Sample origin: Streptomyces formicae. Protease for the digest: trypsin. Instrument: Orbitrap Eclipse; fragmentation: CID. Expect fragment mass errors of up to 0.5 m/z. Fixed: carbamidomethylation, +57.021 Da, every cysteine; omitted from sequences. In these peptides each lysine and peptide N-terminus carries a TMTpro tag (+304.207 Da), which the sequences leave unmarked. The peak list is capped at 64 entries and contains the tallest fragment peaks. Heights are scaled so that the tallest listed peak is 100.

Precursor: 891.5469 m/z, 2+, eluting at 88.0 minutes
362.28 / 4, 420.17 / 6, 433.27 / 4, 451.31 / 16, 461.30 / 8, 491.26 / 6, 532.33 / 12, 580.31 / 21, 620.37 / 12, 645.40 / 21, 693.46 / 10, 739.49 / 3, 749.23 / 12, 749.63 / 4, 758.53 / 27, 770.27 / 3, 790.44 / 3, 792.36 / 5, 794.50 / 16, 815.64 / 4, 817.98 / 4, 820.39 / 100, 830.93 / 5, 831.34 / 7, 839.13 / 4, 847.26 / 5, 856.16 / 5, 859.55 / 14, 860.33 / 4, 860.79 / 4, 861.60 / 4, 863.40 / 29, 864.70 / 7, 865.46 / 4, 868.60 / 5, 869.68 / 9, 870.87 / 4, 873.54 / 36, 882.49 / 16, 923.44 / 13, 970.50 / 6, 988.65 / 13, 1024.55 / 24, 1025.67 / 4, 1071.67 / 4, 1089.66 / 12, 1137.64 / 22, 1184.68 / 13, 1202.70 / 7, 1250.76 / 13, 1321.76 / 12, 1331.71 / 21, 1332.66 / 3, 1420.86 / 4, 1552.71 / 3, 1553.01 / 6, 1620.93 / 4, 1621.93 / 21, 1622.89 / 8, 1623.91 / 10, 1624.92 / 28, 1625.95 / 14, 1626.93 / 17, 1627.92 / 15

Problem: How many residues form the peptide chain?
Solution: A total of 11 residues.

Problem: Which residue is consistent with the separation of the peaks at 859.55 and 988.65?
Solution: A difference of 129.10 is observed; it matches glutamate (E), residue mass 129.04.

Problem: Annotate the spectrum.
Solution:
451.31: y1
580.31: y2
693.46: y3
794.50: y4
923.44: y5
1024.55: y6
1137.64: y7
1250.76: y8
1321.76: y9
1420.86: y10
362.28: b1
461.30: b2
532.33: b3
645.40: b4
758.53: b5
859.55: b6
988.65: b7
1089.66: b8
1202.70: b9
1331.71: b10
970.50: b7-H2O
1071.67: b8-H2O
1184.68: b9-H2O
882.49: parent-H2O 2+
1025.67: y6 isotope
1332.66: b10 isotope

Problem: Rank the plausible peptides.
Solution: GVALLTETIEK, probability 99%

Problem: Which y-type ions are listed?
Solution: y1, y2, y3, y4, y5, y6, y7, y8, y9 and y10.